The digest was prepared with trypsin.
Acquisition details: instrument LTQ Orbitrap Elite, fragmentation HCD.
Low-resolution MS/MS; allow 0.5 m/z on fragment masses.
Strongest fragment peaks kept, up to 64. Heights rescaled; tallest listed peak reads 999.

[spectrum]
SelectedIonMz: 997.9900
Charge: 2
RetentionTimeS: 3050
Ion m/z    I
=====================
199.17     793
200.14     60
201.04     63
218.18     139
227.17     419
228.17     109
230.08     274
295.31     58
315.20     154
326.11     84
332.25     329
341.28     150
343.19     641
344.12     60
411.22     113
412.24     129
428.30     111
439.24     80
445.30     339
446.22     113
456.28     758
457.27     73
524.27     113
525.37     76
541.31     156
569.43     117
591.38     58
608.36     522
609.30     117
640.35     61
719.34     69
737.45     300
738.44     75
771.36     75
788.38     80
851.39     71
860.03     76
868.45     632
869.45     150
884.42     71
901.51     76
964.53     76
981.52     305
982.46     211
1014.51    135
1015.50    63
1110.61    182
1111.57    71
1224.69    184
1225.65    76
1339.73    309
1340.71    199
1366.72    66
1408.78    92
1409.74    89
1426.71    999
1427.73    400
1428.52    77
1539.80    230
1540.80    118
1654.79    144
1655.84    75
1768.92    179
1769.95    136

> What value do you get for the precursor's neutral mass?
It is 1993.965 Da, since (m/z − 1.00728) × 2 gives that value.

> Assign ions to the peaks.
218.18 → y2+
332.25 → y3+
445.30 → y4+
608.36 → y5+
737.45 → y6+
868.45 → y7+
981.52 → y8+
1110.61 → y9+
1224.69 → y10+
1339.73 → y11+
1426.71 → y12+
1539.80 → y13+
1654.79 → y14+
1768.92 → y15+
227.17 → b2+
341.28 → b3+
456.28 → b4+
569.43 → b5+
771.36 → b7+
1014.51 → b9+
201.04 → y2-NH3+
315.20 → y3-NH3+
591.38 → y5-NH3+
719.34 → y6-H2O+
851.39 → y7-NH3+
964.53 → y8-NH3+
1408.78 → y12-H2O+
439.24 → b4-NH3+
199.17 → a2+
541.31 → a5+
428.30 → a4+ or y4-NH3+
446.22 → y4+ isotope
457.27 → b4+ isotope
609.30 → y5+ isotope
738.44 → y6+ isotope
869.45 → y7+ isotope
982.46 → y8+ isotope
1015.50 → b9+ isotope
1111.57 → y9+ isotope
1225.65 → y10+ isotope
1340.71 → y11+ isotope
1409.74 → y12-H2O+ isotope
1427.73 → y12+ isotope
1540.80 → y13+ isotope
1655.84 → y14+ isotope
1769.95 → y15+ isotope

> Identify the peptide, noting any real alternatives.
{"IINDLSDNEIMEYLNAK": "confident"}

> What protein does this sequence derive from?
Uncharacterized protein (Ccel_0183, B8I4L7, Ruminiclostridium cellulolyticum), residues 51 to 67.

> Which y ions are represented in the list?
y2, y3, y4, y5, y6, y7, y8, y9, y10, y11, y12, y13, y14 and y15.

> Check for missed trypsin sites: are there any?
Zero missed sites.